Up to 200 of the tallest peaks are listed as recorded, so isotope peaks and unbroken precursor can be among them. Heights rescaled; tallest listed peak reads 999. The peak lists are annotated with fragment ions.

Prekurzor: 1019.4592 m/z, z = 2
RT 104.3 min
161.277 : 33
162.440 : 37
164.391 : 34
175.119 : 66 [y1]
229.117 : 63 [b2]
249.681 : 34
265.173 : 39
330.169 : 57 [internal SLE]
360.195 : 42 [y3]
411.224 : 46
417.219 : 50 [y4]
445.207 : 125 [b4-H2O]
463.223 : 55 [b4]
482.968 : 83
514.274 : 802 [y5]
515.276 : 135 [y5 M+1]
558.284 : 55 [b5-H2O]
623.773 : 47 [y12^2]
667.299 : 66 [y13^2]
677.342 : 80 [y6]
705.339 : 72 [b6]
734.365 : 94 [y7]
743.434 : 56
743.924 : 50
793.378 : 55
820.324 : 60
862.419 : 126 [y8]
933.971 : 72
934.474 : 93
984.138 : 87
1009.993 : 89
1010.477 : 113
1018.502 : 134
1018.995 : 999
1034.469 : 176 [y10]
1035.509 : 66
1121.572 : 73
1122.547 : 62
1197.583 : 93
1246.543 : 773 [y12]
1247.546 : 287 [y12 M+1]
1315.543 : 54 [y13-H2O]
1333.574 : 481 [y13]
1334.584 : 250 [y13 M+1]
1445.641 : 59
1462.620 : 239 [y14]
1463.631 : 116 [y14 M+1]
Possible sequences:
#1 LDFSLESPDGDQGYPGNAR | confident, 99%
Precursor error: -1.8 ppm
Explained intensity: 64%
Bond coverage: 13 of 18
Species: [Clostridium] asparagiforme
Observed mass: 2036.904 Da
Stretches of unproven order: L1-D2, F3-S4, P8-D9, G10-D11, N17-A18

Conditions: Cleaved with trypsin. Measurements were performed with Orbitrap Fusion as the instrument.